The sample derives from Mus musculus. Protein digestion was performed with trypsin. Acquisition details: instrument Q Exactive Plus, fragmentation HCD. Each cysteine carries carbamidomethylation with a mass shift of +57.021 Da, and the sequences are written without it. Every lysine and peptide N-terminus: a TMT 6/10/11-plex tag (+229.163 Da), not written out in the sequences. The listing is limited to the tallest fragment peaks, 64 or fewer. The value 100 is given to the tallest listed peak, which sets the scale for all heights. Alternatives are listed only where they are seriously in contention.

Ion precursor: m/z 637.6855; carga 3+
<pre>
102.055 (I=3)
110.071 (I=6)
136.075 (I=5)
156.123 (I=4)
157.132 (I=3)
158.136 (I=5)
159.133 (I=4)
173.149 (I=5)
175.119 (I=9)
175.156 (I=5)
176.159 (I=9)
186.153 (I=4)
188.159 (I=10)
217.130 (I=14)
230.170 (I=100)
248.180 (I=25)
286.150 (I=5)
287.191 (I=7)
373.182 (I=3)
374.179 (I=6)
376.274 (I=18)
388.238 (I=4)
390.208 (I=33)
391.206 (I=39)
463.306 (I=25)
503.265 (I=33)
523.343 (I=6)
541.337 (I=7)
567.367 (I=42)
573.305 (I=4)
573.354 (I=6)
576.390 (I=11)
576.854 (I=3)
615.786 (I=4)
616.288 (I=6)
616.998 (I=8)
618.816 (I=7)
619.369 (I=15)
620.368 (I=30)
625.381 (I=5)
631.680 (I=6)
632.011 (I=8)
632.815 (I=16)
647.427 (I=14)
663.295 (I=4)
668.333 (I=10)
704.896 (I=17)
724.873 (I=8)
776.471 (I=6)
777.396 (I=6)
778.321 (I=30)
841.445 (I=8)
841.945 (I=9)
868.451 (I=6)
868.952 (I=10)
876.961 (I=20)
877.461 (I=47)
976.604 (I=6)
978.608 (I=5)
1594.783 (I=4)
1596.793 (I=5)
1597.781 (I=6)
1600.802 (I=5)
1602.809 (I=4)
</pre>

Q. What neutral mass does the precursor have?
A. Neutral mass = 3 × (m/z − 1.00728) = 1910.035 Da.

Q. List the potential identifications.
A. GTDCDKEALSK
P(correct): 0.99
Lower-ranked matches: none close

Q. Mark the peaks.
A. 102.06 [imm(E)], 230.17 [whole tag], 287.19 [b1], 376.27 [y1], 388.24 [b2], 463.31 [y2], 503.27 [b3], 567.37 [y6++], 576.39 [y3], 631.68 [precursor-H2O+++], 632.01 [precursor-NH3+++], 632.82 [b7++], 647.43 [y4], 663.30 [b4], 668.33 [b8++], 704.90 [y8++], 724.87 [b9++], 776.47 [y5], 778.32 [b5]

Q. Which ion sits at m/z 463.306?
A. m/z: 463.306 | Ion: y2 | Description: the last 2 residues (SK), charge 1+